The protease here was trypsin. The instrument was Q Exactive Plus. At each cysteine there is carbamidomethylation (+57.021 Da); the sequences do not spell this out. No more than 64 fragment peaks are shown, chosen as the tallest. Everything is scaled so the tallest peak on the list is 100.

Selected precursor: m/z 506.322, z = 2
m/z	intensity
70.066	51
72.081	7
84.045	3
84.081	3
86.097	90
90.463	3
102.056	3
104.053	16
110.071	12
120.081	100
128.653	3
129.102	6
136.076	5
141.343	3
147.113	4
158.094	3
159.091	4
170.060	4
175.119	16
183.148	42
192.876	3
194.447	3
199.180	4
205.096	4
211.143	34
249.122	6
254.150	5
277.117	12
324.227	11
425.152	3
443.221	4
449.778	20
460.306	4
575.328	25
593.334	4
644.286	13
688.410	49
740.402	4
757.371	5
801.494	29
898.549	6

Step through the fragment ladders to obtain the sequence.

The precursor is at m/z 506.322, its charge is 2+, and its neutral mass is 1010.629 Da.

y ladder, read from the C-terminal end, beginning with water plus a proton (19.018):
y1 175.119: +156.101 = R
y(n) 575.328: +400.209 = a stretch of undetermined residues
y(n) 688.410: +113.082 = L/I
y(n) 801.494: +113.084 = L/I
y(n) 898.549: +97.055 = P
Whole peptide (MH+) minus the last y ion: 113.09 = L/I

b series, N-terminal residue first, counted from a proton (1.007):
b2 211.143: +210.136 = a gap consistent with L/I + P
b3 324.227: +113.084 = L/I

Putting the steps together: LPLL<400.209>R. This is not a full sequence. Read L as L or I.

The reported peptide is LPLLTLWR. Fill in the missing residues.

TLW accounts for the 400.209 gap (calc. 400.211).
Its calculated mass is 1010.628 Da, and the precursor gives 1010.629.

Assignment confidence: 99%
Matched peaks:
- 175.119: y1 +R
- 575.328: y4 +TLW
- 688.410: y5 +L
- 801.494: y6 +L
- 898.549: y7 +P
- 449.778: y7++
- 211.143: b2 +LP
- 324.227: b3 +L
- 158.094: y1-NH3
- 183.148: a2
- 70.066: immonium P
- 86.097: immonium L/I
- 159.091: immonium W